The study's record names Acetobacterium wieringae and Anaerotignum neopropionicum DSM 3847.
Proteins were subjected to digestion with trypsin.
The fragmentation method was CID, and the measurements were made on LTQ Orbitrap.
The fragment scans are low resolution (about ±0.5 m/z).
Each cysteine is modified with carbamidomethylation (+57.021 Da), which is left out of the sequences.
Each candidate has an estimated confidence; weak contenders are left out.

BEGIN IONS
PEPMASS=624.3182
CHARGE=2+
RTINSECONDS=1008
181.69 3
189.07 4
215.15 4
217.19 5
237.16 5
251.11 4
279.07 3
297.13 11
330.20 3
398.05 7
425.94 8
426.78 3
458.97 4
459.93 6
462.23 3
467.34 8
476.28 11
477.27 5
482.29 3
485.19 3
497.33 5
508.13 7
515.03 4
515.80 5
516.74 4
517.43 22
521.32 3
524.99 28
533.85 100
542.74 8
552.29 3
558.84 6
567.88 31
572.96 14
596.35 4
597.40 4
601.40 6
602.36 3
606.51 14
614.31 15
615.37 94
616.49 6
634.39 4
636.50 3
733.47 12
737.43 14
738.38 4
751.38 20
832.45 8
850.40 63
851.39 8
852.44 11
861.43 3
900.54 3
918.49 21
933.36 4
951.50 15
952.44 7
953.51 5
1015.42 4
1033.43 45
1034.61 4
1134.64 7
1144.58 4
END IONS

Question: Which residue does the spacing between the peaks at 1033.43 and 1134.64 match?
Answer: The distance between the peaks is 101.21, which fits the residue mass of threonine (T), 101.05.

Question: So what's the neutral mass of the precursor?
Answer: The value is 1246.622 Da, the product of (m/z − 1.00728) and 2.

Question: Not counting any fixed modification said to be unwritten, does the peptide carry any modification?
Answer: No, nothing to report.

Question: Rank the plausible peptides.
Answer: LTDGKVHVTDY
Probability: 99%

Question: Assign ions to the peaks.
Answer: 215.15 = b2 | 279.07 = y2-18 | 297.13 = y2 | 330.20 = b3 | 398.05 = y3 | 425.94 = b8^2 | 467.34 = b9-18^2 | 476.28 = b9^2 | 517.43 = y9^2 | 533.85 = b10^2 | 567.88 = y10^2 | 596.35 = b6-18 | 614.31 = b6 | 615.37 = precursor-18^2 | 634.39 = y5 | 733.47 = y6 or b7-18 | 751.38 = b7 | 832.45 = b8-18 | 850.40 = b8 | 851.39 = b8+i | 861.43 = y7 | 918.49 = y8 | 951.50 = b9 | 952.44 = b9+i | 1015.42 = y9-18 | 1033.43 = y9 | 1034.61 = y9+i | 1134.64 = y10

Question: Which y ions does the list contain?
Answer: y2, y3, y5, y7, y8, y9 and y10.

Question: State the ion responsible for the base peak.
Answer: Peak at m/z 533.85, assigned b10^2: the first 10 residues (LTDGKVHVTD), charge 2+.